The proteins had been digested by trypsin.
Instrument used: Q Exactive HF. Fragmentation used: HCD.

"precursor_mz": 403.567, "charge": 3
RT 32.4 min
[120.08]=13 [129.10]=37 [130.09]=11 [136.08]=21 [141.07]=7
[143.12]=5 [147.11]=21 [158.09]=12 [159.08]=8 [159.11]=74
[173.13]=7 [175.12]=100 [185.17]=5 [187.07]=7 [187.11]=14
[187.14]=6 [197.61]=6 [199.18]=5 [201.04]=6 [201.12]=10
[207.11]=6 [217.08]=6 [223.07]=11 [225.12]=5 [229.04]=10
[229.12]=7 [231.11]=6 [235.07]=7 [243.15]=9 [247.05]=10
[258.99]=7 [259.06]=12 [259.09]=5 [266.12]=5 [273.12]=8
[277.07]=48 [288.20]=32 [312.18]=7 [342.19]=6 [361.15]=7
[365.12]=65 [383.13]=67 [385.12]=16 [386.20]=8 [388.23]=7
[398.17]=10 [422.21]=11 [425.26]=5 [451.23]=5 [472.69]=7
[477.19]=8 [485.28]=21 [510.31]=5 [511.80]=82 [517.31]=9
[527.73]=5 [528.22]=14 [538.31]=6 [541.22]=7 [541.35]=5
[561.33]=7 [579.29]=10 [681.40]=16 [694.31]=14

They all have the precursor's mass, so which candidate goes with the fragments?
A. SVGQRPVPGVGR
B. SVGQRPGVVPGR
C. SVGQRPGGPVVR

Answer: A
b and y ion matches: 8 for A, 5 for B and 5 for C.

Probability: 0.99
Labelled peaks:
- 158.09: y1-NH3
- 159.11: a2
- 175.12: y1
- 187.11: b2
- 243.15: y5²⁺
- 342.19: int. GQR
- 388.23: y4
- 485.28: y5
- 511.80: y10²⁺
- 561.33: y11²⁺
- 681.40: y7